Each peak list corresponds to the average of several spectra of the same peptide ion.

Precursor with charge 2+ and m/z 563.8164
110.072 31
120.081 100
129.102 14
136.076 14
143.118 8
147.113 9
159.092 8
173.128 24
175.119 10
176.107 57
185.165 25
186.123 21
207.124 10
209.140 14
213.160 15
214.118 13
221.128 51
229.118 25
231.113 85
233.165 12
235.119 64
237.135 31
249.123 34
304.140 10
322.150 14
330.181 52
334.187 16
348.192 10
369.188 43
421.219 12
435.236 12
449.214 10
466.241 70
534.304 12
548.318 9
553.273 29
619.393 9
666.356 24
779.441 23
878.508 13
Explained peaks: y3 = 369.188, y4 = 466.241, y5 = 553.273, y6 = 666.356, y7 = 779.441, y8 = 878.508, b2 = 249.123, b3 = 348.192, y2-18 = 214.118, y4-17 = 449.214, b2-18 = 231.113, b3-18 = 330.181, a2 = 221.128, VL-28 internal = 185.165, PH-28 internal = 207.124, HV-28 internal = 209.140, VL internal = 213.160, PH internal = 235.119, HV internal = 237.135, SPH-18 internal = 304.140, SPH internal = 322.150, PHV internal = 334.187, SPHV internal = 421.219, ISPH internal = 435.236, imm H = 110.072, imm F = 120.081
Best hit: FTVLISPHVN (0.99)
Modified residues: none | Formula: C53H83N13O14 | Calculated monoisotopic mass: 1125.6182 Da | Matched intensity: 78% | Bond coverage: 6 of 9 | Source protein: Small ribosomal subunit protein uS10 (rpsJ, P0A7R5) | Position in protein: 49-58

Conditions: The sample was taken from Escherichia coli. Ions fragmented via HCD.